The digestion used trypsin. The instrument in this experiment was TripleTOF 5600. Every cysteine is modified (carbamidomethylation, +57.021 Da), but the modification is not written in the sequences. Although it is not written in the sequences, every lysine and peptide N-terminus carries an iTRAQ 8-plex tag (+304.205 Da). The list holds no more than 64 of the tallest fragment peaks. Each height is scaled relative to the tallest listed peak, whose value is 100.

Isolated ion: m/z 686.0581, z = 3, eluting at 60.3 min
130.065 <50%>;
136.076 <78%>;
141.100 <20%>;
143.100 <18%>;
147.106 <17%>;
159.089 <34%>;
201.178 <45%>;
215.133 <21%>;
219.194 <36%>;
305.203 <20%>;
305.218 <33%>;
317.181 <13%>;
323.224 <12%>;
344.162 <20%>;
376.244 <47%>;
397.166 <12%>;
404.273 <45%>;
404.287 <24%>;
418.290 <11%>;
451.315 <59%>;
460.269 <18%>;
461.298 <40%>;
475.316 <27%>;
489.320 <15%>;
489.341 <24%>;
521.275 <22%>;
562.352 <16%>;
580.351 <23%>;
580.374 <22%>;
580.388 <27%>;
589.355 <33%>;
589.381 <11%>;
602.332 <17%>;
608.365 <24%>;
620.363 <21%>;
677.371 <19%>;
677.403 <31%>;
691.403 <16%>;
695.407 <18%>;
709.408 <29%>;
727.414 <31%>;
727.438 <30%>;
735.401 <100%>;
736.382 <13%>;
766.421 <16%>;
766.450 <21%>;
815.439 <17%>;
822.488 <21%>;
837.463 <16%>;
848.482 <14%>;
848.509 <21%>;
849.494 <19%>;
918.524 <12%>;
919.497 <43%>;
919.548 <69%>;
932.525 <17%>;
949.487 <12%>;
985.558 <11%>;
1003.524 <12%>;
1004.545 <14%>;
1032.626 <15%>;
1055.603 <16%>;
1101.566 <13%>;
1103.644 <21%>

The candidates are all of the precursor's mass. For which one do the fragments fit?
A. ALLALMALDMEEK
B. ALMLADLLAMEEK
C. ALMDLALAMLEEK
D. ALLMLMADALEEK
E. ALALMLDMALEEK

ALMDLALAMLEEK, option C. Matched fragment ions of the b and y series: 5 for A, 7 for B, 11 for C, 6 for D and 7 for E.

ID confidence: confident, 99%
Fragment annotation:
735.401 b4
451.315 y1
376.244 b1
709.408 y3
489.341 b2
580.351 y2
620.363 b3
822.488 y4
1103.644 b8
562.352 y2-H2O
691.403 y3-H2O
1032.626 b7
848.482 b5